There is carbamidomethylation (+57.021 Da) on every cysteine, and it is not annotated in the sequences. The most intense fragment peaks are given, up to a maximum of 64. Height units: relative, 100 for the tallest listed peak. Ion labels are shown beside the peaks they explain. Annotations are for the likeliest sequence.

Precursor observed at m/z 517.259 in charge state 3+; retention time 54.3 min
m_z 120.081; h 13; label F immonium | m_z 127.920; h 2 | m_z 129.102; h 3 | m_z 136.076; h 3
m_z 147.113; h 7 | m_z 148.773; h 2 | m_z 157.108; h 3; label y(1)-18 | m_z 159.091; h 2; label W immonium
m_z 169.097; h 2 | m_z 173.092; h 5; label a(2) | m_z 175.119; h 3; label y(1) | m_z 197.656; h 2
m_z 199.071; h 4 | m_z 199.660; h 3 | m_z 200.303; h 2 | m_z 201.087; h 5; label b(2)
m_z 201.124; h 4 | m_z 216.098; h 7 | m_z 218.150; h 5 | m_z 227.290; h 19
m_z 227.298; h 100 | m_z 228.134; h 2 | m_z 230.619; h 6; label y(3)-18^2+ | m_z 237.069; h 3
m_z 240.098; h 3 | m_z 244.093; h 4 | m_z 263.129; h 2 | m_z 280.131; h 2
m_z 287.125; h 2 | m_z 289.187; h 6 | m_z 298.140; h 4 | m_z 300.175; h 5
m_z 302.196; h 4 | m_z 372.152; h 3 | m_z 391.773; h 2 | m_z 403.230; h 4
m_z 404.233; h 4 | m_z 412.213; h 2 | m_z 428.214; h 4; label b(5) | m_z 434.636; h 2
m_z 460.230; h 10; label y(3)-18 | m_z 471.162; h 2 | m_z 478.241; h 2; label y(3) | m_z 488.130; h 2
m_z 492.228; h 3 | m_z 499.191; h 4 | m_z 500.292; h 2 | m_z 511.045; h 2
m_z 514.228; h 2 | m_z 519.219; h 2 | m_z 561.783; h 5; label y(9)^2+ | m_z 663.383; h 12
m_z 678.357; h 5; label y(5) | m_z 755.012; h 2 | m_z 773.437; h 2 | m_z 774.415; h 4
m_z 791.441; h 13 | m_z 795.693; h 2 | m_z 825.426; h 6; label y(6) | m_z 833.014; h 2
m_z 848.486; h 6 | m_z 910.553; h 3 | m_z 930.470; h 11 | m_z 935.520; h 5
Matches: {"AEAGVPAEFSIW[+15.9949]TR": 0.40}
Neutral mass: 1548.755 Da

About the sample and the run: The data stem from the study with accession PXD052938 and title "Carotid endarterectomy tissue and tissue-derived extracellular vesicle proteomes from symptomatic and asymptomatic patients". Organism: Homo sapiens. The digest was prepared with trypsin. Spectra were acquired by HCD fragmentation; the instrument was Orbitrap Exploris 480.